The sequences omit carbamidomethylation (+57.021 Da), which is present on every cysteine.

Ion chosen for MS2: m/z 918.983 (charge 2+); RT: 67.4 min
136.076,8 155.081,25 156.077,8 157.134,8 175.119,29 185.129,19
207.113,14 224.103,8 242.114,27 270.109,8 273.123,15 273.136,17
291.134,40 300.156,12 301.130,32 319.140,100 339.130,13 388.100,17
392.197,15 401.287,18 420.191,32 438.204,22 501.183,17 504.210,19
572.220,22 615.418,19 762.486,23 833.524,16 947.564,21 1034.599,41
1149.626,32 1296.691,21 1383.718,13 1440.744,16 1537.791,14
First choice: LADPGSFDSNAFTLLLR [secure, 99%]
Monoisotopic mass: 1835.9418 Da
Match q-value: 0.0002
Protein: COMM domain-containing protein 3 (COMMD3, F6R682)
Protein positions: 14-30
Species: Equus caballus
Order not fixed by the main ion series: L1-A2, T13-L14
Peaks accounted for: 1034.599 y9 | 1149.626 y10 | 175.119 y1 | 242.114 internal PGS | 762.486 y6 | 947.564 y8 | 1296.691 y11 | 504.210 internal PGSFD | 615.418 y5 | 185.129 b2 | 401.287 y3 | 1440.744 y13 | 833.524 y7 | 1537.791 y14 | 1383.718 y12 | 300.156 b3 | 270.109 internal DPG | 157.134 a2 | 224.103 internal PGS-H2O

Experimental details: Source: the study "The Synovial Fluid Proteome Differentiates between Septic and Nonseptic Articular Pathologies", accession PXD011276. Sample species: Equus caballus. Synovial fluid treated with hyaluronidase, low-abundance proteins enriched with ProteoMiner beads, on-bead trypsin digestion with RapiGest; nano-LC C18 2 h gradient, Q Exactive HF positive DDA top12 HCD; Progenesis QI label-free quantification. Digestion: trypsin.